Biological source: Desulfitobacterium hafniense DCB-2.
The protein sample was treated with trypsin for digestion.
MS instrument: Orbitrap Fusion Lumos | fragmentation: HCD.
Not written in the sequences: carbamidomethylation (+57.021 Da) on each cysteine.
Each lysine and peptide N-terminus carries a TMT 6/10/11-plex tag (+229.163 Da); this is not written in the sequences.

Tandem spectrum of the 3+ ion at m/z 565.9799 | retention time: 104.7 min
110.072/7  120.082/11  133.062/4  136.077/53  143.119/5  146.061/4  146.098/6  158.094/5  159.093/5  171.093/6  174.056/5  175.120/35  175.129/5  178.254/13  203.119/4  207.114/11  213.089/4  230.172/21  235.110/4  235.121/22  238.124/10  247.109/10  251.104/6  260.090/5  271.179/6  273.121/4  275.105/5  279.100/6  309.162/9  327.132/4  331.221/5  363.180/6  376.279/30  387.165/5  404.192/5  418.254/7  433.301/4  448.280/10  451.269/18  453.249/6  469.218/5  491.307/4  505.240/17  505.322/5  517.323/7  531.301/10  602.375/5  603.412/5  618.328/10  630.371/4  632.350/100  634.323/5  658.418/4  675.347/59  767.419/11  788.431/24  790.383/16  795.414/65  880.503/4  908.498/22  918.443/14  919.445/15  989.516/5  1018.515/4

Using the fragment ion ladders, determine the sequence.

The 3+ precursor at m/z 565.9799 corresponds to a neutral mass of 1694.918 Da.

y series, C-terminal residue first, counted from water plus a proton (19.018):
y1 175.120: +156.102 = R
y3 404.192: +229.072 = a gap that may be D + N (this step gives no order)
y4 505.240: +101.048 = T
y5 618.328: +113.088 = L/I
y6 675.347: +57.019 = G
y7 788.431: +113.084 = L/I
Taking the last y ion from MH+ leaves 907.49 = a gap that this step does not resolve

b series, read from the N-terminus, starting from a proton (1.007):
b1 331.221: +330.214 = T with the terminal +229.16
b2 418.254: +87.033 = S
b3 517.323: +99.069 = V
b4 632.350: +115.027 = D
b5 795.414: +163.064 = Y
b6 908.498: +113.084 = L/I

From these steps alone: TSVDYLLGLT{229.072}R. L is written for L/I.

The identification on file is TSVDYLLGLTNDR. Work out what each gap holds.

ND accounts for the 229.072 gap (calc. 229.070).
Calculated mass 1694.904 Da; observed 1694.918 Da.

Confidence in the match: 0.99
Peak annotations:
- 175.12: y1
- 404.19: y3
- 505.24: y4
- 618.33: y5
- 675.35: y6
- 788.43: y7
- 331.22: b1
- 418.25: b2
- 517.32: b3
- 632.35: b4
- 795.41: b5
- 908.50: b6
- 158.09: y1-NH3
- 273.12: y2-NH3
- 387.17: y3-NH3
- 767.42: a5
- 880.50: a6
- 251.10: int DY-CO
- 279.10: int DY
- 136.08: immonium Y
- 230.17: whole tag